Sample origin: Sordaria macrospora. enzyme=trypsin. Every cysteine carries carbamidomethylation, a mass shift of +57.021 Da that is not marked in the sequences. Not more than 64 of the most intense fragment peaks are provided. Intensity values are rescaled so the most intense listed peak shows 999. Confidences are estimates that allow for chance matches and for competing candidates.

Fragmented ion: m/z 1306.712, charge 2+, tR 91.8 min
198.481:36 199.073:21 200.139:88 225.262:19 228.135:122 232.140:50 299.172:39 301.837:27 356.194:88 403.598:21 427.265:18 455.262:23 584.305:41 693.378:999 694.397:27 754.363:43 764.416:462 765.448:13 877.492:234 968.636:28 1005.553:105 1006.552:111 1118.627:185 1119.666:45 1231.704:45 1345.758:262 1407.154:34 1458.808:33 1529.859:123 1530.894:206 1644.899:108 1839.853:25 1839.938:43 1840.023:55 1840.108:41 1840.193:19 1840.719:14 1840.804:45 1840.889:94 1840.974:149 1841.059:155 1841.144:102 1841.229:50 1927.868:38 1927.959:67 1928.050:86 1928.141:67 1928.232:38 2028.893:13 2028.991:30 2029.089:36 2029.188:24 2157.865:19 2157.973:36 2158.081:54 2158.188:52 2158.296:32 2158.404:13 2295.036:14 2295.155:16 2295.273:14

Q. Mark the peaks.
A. y2 +GR (232.14) | y7 (693.38) | y8 +A (764.42) | y9 +L (877.49) | y10 +Q (1005.55) | y11 +L (1118.63) | y12 +L (1231.70) | y13 +N (1345.76) | y15^2 +AL (765.45) | y16 +D (1644.90) | y18 +PV (1841.06) | y19 +S (1928.05) | y20 +T (2029.09) | y21 +E (2158.19) | b2 +NI (228.14) | b3 +A (299.17) | b4 +G (356.19) | b5 +V (455.26) | b6 +E (584.31) | y20-NH3^2 (1006.55) | b8-H2O (754.36) | a2 (200.14) | a5 (427.27)

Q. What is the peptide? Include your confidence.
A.
1) NIAGVETSPVDALNLLQLAPGGHLGR, very high

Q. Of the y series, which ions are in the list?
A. y2, y7, y8, y9, y10, y11, y12, y13, y15, y16, y18, y19, y20 and y21.

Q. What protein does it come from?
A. Large ribosomal subunit protein uL4 C-terminal domain-containing protein (SMACR_02606, A0A8S9A057), residues 226 to 251.